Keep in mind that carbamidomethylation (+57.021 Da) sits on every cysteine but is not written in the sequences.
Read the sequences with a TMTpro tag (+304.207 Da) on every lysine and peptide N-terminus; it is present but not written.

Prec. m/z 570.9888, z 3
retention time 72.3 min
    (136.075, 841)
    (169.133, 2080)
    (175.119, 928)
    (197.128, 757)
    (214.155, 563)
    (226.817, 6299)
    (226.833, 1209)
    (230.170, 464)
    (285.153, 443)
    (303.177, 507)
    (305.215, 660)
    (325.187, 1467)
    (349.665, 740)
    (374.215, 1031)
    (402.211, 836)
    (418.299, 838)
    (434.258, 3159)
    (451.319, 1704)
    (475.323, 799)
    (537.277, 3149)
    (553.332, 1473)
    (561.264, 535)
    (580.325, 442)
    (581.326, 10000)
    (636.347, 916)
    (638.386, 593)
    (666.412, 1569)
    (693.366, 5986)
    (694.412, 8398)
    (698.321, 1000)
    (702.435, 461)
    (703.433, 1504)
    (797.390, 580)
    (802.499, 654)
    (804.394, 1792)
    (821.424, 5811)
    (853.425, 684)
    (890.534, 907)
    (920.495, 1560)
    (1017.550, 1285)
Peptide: EFIPVQGVYAAGR
ID confidence: 0.99
Formula: C73[13C]7H124N18[15N]2O21
Explained intensity: 73%
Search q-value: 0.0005
Residues whose order the peaks leave open: A11-G12
Peak annotations:
136.075	imm(Y)
169.133	int PV-CO
175.119	y1
197.128	int PV
285.153	int VQG
303.177	y3
305.215	whole tag
325.187	int PVQ
374.215	y4
434.258	b1
537.277	y5
553.332	a2
581.326	b2
636.347	y6
666.412	a3
693.366	y7
694.412	b3
804.394	y8-NH3
821.424	y8
890.534	b5
920.495	y9
1017.550	y10

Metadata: Digestion protease: trypsin. Spectrometer: Orbitrap Fusion Lumos.